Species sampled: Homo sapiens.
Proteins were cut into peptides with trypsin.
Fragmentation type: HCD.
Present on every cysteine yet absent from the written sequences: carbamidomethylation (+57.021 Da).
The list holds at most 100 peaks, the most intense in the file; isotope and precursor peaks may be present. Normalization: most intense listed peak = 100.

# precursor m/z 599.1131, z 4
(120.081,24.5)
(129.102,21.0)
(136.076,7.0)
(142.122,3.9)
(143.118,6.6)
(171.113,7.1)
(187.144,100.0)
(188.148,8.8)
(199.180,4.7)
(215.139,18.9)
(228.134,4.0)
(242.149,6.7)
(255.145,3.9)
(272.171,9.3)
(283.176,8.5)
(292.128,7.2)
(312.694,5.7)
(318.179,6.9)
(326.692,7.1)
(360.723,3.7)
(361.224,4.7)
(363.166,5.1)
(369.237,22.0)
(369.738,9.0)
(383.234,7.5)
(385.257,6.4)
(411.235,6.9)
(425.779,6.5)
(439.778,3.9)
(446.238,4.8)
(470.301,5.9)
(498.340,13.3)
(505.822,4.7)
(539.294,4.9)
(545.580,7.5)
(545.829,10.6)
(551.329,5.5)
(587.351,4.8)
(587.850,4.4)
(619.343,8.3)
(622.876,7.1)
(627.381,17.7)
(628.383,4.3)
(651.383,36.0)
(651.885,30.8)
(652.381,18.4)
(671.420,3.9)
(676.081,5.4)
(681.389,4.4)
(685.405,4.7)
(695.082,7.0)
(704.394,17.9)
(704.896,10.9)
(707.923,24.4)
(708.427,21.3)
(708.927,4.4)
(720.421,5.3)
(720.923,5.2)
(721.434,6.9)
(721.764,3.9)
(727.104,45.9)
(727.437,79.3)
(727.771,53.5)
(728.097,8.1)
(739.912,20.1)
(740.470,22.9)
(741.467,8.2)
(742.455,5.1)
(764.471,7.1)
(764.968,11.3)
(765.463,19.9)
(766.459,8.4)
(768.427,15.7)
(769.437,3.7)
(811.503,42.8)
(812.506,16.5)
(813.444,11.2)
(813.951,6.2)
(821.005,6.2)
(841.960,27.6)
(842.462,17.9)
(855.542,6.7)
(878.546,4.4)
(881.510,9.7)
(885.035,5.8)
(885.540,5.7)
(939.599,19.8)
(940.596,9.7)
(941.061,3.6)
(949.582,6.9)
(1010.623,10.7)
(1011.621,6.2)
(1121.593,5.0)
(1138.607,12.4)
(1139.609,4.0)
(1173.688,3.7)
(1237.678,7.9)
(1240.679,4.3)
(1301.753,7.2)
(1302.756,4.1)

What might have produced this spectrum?
TIPGKQQLLIGAYAKALEIIPR
Confidence: secure
Runners-up: -

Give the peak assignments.
a2 187.144 | y20+++ M+1 727.437 | y20+++ M+2 727.771 | y20+++ 727.104 | y7 811.503 | y12++ 651.383 | y12++ M+1 651.885 | y13++ 707.923 | y6 740.470 | y13++ M+1 708.427 | y14++ M+2 765.463 | y8 939.599 | b2 215.139 | internal-PGKQQL 652.381 | y5 627.381 | y7 M+1 812.506 | y4 498.340 | y14++ M+1 764.968 | y9 1010.623 | y20++++ M+1 545.829 | y8 M+1 940.596 | y2 272.171 | a2 M+1 188.148 | internal-PGK 283.176 | y6 M+1 741.467 | y20++++ 545.580 | y12 1301.753 | internal-GAY 292.128 | internal-IG 171.113 | y14++ 764.471 | y11++ 622.876 | immonium Y 136.076 | internal-PGKQ 411.235 | internal-QL 242.149 | internal-IG-CO 143.118 | y3 385.257 | y15++ 821.005 | y9 M+1 1011.621 | y8++ 470.301 | y16++ 885.035 | y16++ M+1 885.540 | internal-GAYA 363.166 | internal-PGKQQ 539.294 | y10++ 587.351 | y9++ 505.822 | y13++ M+2 708.927 | y10++ M+1 587.850 | y5 M+1 628.383 | y12 M+1 1302.756 | y2-NH3 255.145 | y10 1173.688